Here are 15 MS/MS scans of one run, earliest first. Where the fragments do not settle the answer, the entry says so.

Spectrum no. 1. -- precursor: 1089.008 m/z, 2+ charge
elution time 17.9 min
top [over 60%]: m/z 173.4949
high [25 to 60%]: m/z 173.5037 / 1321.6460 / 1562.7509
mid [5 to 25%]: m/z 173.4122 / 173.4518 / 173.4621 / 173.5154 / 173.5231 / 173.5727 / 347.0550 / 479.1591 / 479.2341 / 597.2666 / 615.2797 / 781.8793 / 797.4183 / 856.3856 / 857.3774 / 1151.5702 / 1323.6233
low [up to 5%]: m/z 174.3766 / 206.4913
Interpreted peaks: b8-H2O (597.2666) | b8 (615.2797) | y18 2+ (781.8793) | y9 (797.4183) | b11 (856.3856) | y13 (1151.5702) | y15 (1321.6460) | y18 (1562.7509)
Sequence: GETGAAGAP(ox)GAP(ox)GPP(ox)GSP(ox)GPAGPTGK, probability 30%

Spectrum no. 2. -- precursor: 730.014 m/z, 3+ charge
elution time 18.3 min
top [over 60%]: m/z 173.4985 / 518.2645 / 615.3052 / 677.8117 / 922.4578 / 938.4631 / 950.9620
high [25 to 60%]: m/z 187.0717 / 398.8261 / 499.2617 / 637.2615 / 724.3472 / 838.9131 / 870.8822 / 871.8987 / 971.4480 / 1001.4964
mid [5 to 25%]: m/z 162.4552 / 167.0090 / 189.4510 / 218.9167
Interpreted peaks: b2 (187.0717) | y11 2+ (518.2645) | precursor-NH3 3+ (724.3472) | y20 2+ (922.4578) | y10 (938.4631) | y21 2+ (950.9620) | y22 2+ (1001.4964)
Sequence: GETGPAGRP(ox)GEAGPP(ox)GPP(ox)GPAGEK, probability 30%

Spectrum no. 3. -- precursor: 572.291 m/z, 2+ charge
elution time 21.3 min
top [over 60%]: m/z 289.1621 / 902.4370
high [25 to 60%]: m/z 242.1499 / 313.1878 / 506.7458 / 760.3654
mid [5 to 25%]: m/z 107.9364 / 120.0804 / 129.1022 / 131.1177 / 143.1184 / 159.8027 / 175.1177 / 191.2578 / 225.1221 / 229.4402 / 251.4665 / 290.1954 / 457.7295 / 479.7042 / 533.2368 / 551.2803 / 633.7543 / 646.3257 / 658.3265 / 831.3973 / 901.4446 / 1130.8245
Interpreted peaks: y1 (175.1177) | b2-NH3 (225.1221) | b2 (242.1499) | y2 (289.1621) | b3 (313.1878) | y9-H2O 2+ (506.7458) | y4 (533.2368) | y5 (646.3257) | y6 (760.3654) | y7 (831.3973) | y8 (902.4370)
Sequence: IQAANIEN(deam)NR, probability 95%
Mods: deamidation on N8; Intensity explained: 63%; Bond coverage: 7 of 9; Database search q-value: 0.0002

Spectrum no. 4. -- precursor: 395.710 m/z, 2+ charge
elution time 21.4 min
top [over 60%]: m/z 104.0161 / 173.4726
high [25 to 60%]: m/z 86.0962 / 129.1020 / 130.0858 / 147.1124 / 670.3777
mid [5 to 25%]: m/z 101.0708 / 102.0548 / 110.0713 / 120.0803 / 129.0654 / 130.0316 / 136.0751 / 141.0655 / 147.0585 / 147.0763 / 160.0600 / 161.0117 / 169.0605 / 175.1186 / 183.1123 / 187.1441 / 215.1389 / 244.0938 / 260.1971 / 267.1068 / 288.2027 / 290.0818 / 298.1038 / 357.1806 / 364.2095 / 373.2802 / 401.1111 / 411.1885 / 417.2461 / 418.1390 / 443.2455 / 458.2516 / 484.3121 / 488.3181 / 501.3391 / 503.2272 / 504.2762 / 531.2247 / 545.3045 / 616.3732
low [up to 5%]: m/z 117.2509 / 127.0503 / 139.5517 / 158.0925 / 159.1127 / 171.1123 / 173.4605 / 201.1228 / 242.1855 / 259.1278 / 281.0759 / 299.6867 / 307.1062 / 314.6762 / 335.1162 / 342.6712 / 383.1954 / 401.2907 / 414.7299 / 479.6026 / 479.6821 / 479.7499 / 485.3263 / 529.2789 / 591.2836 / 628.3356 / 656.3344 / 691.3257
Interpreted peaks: imm L/I (86.0962) | y1-H2O (129.1020) | y1-NH3 (130.0858) | y1 (147.1124) | y2-H2O (242.1855) | y2 (260.1971) | b2 (290.0818) | y3 (373.2802) | b4-NH3 (401.1111) | b4 (418.1390) | y5-NH3 (484.3121) | y5 (501.3391) | a5 (503.2272) | b5 (531.2247)
Sequence: (fo)-M(ox)NGALLK, probability 90%
Mods: formylation on the N-terminus and oxidation on M1; Intensity explained: 27%; Bond coverage: 4 of 6; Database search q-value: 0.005

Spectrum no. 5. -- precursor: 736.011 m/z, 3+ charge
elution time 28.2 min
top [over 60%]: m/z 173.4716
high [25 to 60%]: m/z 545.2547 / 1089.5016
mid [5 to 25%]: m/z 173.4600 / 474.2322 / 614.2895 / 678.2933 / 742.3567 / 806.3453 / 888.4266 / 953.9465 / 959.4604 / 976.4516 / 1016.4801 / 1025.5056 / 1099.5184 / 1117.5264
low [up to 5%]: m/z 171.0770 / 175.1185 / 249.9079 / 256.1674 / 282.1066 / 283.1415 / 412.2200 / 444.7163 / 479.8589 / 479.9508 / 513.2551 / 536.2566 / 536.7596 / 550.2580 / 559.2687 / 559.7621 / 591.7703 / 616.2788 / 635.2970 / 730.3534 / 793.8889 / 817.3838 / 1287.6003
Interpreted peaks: P(ox)G internal (171.0770) | y1 (175.1185) | b4 (283.1415) | P(ox)GLQ internal (412.2200) | y4 (474.2322) | y10-CH4SO 2+ (513.2551) | y10-H2O 2+ (536.2566) | y10-H2O 2+ isotope (536.7596) | y10 2+ (545.2547) | b7 (550.2580) | y6-CH4SO (614.2895) | P(ox)GLQGM(ox) internal (616.2788) | y6 (678.2933) | b9-H2O (742.3567) | y7 (806.3453) | b10 (817.3838) | b11 (888.4266) | y20-NH3 2+ (953.9465) | b12 (959.4604) | y9 (976.4516) | b13 (1016.4801) | y10-CH4SO (1025.5056) | y10 (1089.5016) | b14-H2O (1099.5184) | b14 (1117.5264) | b16 (1287.6003)
Sequence: GPAGPP(ox)GPP(ox)GAAGTP(ox)GLQGM(ox)P(ox)GER, probability 60%; or GP(ox)AGPPGPP(ox)GAAGTP(ox)GLQGM(ox)P(ox)GER, probability 5%
The fragments leave the site open.

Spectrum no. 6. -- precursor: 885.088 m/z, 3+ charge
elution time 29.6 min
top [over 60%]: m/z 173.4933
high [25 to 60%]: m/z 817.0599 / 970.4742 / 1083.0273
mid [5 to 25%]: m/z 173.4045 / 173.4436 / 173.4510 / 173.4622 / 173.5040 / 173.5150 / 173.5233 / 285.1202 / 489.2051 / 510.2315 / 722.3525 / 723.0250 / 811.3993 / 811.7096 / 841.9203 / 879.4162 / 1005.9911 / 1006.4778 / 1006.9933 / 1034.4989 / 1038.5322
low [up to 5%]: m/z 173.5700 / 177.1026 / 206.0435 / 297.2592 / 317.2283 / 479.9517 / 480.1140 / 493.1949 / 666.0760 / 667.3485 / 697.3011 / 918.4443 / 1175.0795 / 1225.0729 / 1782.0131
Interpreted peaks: a2 (177.1026) | P(ox)GN internal (285.1202) | b5 (489.2051) | P(ox)GNPGA internal (510.2315) | y7 (667.3485) | b8-NH3 (697.3011) | y9 (811.3993) | y28 3+ (817.0599) | y19 2+ (841.9203) | precursor-NH3 3+ (879.4162) | y22 2+ (970.4742) | y23 2+ (1005.9911) | y24 2+ (1034.4989) | y12 (1038.5322) | y25 2+ (1083.0273) | y28 2+ (1225.0729)
Sequence: GFP(ox)GNPGAP(ox)GSPGPAGHQGAVGSP(ox)GPAGPR, probability 35%

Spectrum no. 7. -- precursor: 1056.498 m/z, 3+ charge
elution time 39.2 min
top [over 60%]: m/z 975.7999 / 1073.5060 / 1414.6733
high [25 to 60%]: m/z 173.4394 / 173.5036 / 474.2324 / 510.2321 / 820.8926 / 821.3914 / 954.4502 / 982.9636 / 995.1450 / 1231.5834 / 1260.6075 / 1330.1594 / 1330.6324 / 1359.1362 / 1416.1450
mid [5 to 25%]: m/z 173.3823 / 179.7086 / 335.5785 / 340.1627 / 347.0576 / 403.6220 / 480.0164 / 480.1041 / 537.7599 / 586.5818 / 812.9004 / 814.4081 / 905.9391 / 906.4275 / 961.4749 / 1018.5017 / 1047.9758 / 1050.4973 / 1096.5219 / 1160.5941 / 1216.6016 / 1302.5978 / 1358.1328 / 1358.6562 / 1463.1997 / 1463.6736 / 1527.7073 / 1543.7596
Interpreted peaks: b5 (340.1627) | y4 (474.2324) | b7 (510.2321) | b20 2+ (812.9004) | y17 2+ (820.8926) | y17 2+ isotope (821.3914) | y19 2+ (905.9391) | y20 2+ (954.4502) | y21 2+ (982.9636) | b26 2+ (1047.9758) | precursor-H2O 3+ (1050.4973) | y10 (1073.5060) | b27 2+ (1096.5219) | y27 2+ (1216.6016) | y12 (1231.5834) | b16 (1260.6075) | y13 (1302.5978) | y30 2+ (1358.1328) | y31 2+ (1414.6733) | y32 2+ (1463.1997) | b19 (1527.7073)
Sequence: GGAGPP(ox)GPEGGKGPAGPP(ox)GPP(ox)GAAGTPGLQGM(ox)P(ox)GER, probability 30%; or GGAGPP(ox)GPEGGKGPAGPP(ox)GP(ox)PGAAGTP(ox)GLQGMP(ox)GER, probability 5%
The fragments leave the site open.

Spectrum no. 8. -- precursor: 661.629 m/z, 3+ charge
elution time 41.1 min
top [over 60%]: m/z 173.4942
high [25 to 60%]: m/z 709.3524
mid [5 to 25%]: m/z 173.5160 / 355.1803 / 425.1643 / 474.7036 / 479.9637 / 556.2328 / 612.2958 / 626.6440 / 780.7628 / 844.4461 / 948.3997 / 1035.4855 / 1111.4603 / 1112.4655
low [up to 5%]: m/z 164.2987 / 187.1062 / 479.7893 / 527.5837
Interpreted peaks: y7 2+ (355.1803) | b8 2+ (425.1643) | b9 2+ (474.7036) | b10 2+ (556.2328) | y6 (612.2958) | y7 (709.3524) | b9 (948.3997) | y9 (1035.4855) | b10 (1111.4603) | b10 isotope (1112.4655)
Sequence: C(cm)HAGHLN(deam)GVYYPGGTYSK, probability 80%

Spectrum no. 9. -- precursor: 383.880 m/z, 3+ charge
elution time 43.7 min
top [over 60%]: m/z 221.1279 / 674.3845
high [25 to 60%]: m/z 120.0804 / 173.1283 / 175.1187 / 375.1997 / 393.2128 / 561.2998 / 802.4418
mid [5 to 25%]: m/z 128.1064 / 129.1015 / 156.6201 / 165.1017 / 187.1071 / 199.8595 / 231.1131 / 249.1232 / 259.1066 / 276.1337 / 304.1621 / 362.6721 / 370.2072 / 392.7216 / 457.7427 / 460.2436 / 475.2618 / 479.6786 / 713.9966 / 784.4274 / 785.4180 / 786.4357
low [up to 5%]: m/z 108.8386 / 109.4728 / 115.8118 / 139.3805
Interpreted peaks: imm F (120.0804) | a2 (173.1283) | y1 (175.1187) | TF-CO internal (221.1279) | TF-H2O internal (231.1131) | TF internal (249.1232) | FQ internal (276.1337) | y2 (304.1621) | y3 (375.1997) | y6-H2O 2+ (392.7216) | y6-NH3 2+ (393.2128) | y7 2+ (475.2618) | y4 (561.2998) | y5 (674.3845) | y6-H2O (784.4274) | y6-NH3 (785.4180) | y6 (802.4418)
Sequence: VTFQLK(cm)AER, probability 75%

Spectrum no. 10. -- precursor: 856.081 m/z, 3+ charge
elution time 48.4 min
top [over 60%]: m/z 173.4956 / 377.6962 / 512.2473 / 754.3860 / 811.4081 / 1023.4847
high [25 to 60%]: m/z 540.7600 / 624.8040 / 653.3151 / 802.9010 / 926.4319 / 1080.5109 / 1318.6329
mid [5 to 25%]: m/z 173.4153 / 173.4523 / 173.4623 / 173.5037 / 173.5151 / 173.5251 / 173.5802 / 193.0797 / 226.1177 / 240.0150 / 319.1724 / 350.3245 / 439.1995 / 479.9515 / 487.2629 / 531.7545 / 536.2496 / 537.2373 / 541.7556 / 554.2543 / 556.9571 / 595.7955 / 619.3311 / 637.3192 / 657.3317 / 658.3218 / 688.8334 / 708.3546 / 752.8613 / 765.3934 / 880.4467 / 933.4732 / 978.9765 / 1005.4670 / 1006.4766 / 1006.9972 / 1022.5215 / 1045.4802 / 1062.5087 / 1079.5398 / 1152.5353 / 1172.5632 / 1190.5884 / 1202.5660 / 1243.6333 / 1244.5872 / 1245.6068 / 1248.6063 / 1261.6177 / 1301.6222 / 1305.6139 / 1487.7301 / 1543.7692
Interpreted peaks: no ion series assigned
Sequence: no reliable match

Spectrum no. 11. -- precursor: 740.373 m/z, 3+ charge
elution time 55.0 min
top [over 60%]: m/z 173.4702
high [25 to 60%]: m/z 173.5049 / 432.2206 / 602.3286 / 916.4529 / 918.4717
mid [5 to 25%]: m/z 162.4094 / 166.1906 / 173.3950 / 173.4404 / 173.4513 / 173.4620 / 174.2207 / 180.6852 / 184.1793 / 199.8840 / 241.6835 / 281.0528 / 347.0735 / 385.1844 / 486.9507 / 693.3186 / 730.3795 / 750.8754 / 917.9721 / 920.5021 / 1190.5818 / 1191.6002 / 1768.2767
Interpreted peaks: b5 (385.1844) | y4 (432.2206) | y6 (602.3286) | y9 (916.4529) | y19 2+ (917.9721) | y19 2+ isotope (918.4717) | b14 (1190.5818)
Sequence: GAQGAP(ox)GPTGPP(ox)GLIGEQGIP(ox)GSR, probability 30%

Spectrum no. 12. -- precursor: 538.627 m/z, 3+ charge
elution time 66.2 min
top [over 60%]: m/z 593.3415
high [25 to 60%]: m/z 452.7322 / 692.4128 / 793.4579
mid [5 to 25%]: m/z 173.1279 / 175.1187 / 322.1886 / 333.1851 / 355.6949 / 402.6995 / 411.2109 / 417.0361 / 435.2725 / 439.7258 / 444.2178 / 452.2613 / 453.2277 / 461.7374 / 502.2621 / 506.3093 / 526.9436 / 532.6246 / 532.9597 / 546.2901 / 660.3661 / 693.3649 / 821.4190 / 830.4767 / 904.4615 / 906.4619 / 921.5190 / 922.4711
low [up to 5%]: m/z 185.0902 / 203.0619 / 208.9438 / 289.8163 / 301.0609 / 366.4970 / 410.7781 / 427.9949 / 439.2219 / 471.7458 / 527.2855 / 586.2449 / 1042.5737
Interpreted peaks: y1 (175.1187) | y2 (322.1886) | b7-NH3 2+ (402.6995) | b7 2+ (411.2109) | y3 (435.2725) | y8-H2O 2+ (452.2613) | b8-H2O 2+ (452.7322) | b8-NH3 2+ (453.2277) | b8 2+ (461.7374) | b9-H2O 2+ (502.2621) | y4 (506.3093) | precursor-H2O 3+ (532.6246) | precursor-NH3 3+ (532.9597) | b5 (546.2901) | y5 (593.3415) | y6 (692.4128) | b6 (693.3649) | y7 (793.4579) | b7 (821.4190) | b8-H2O (904.4615) | y8 (921.5190) | b8 (922.4711)
Sequence: KK(cm)GSSFQTVSALFR, probability 40%; or K(cm)KGSSFQTVSALFR, probability 35%
The fragments leave the site open.

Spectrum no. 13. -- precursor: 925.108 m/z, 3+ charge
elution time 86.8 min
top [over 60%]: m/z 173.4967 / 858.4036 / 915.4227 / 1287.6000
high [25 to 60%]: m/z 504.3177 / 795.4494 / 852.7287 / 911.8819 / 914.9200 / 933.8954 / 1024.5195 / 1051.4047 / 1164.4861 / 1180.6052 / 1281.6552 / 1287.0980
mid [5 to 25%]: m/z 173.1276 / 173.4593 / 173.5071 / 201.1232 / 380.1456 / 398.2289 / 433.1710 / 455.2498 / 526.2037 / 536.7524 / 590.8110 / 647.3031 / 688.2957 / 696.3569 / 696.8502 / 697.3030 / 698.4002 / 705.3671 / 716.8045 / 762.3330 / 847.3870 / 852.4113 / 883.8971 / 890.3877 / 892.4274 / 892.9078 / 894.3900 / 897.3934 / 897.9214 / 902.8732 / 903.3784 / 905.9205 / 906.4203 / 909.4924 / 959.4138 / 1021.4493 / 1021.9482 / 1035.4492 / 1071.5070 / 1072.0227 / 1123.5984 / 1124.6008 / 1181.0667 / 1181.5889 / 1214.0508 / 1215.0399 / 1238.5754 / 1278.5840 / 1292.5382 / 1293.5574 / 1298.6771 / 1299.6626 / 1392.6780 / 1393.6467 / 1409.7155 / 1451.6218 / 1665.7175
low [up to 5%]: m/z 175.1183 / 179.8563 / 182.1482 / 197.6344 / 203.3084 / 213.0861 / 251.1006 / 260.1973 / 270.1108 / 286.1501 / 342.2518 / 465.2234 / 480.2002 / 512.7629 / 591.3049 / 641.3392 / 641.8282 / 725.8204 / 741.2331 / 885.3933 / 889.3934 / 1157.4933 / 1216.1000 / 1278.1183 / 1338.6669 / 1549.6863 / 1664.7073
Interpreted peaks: a2 (173.1276) | b2 (201.1232) | y2 (260.1973) | PN(deam)G internal (270.1108) | y7 2+ (398.2289) | PN(deam)GY internal (433.1710) | y8 2+ (455.2498) | y4 (504.3177) | y9 2+ (512.7629) | y11 2+ (590.8110) | y12 2+ (641.3392) | PN(deam)GYTL internal (647.3031) | y13-H2O 2+ (696.3569) | y13-NH3 2+ (696.8502) | y6 (698.4002) | y13 2+ (705.3671) | y7 (795.4494) | y23 3+ (858.4036) | y16-NH3 2+ (897.9214) | y8 (909.4924) | y9 (1024.5195) | y10 (1123.5984) | y10 isotope (1124.6008) | y11 (1180.6052) | y21 2+ (1181.0667) | y22 2+ (1238.5754) | y23-NH3 2+ (1278.5840) | y12 (1281.6552) | y23 2+ (1287.0980) | y23 2+ isotope (1287.6000) | y13-NH3 (1392.6780) | y13 (1409.7155)
Sequence: VTPN(deam)GYTLDQC(cm)IQTGVDNPGHPFIK, probability 95%
Mods: deamidation on N4 and carboxymethylation on C11; Intensity explained: 41%; Bond coverage: 13 of 24

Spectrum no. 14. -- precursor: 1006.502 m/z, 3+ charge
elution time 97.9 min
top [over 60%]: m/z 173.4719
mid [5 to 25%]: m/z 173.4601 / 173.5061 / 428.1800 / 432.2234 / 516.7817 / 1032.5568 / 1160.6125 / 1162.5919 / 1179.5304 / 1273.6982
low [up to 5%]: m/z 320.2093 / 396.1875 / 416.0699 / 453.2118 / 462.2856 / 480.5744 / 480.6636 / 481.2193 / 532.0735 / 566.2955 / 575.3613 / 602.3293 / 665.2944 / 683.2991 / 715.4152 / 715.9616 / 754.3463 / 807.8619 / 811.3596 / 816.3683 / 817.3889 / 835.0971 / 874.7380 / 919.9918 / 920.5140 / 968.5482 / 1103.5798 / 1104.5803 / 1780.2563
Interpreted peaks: P(ox)GPQ internal (396.1875) | b5 (428.1800) | y4 (432.2234) | P(ox)GPQG internal (453.2118) | y10 2+ (516.7817) | P(ox)GPQGI internal (566.2955) | y6 (602.3293) | b8-H2O (665.2944) | b8 (683.2991) | y7 (715.4152) | b9 (754.3463) | b10 (811.3596) | y19 2+ (919.9918) | y10 (1032.5568) | y11 (1103.5798) | y11 isotope (1104.5803) | y12 (1160.6125) | b14 (1179.5304) | y13 (1273.6982)
Sequence: GPSGEPGTAGPP(ox)GTP(ox)GPQGILGAP(ox)GFLGLP(ox)GSR, probability 35%

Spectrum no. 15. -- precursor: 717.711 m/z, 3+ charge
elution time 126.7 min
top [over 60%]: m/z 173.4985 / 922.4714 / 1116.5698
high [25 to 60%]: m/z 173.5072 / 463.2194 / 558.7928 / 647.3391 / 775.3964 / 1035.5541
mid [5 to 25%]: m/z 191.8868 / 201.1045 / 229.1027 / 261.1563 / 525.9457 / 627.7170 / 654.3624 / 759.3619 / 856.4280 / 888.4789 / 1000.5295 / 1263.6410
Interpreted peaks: PM-CO internal (201.1045) | PM internal (229.1027) | y2 (261.1563) | y4 (463.2194) | y10 2+ (558.7928) | b5 (647.3391) | PMLQAI internal (654.3624) | b6 (775.3964) | y8 (888.4789) | b7 (922.4714) | b8 (1035.5541) | y10 (1116.5698) | b10 (1263.6410)
Sequence: KIEFEQFLPMLQAISN(deam)NK, probability 80%; or KIEFEQFLPMLQAISNN(deam)K, probability 5%
The fragments leave the site open.

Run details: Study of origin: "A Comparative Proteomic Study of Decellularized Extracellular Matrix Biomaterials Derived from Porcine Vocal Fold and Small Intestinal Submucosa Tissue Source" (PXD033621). The sample material stems from Sus scrofa. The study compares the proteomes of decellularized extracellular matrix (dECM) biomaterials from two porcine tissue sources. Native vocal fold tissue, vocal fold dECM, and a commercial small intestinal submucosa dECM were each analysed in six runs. Experimental condition: material: vocal fold; treatment: native (not decellularized). The peptides result from digestion with trypsin. Instrument = Orbitrap Fusion.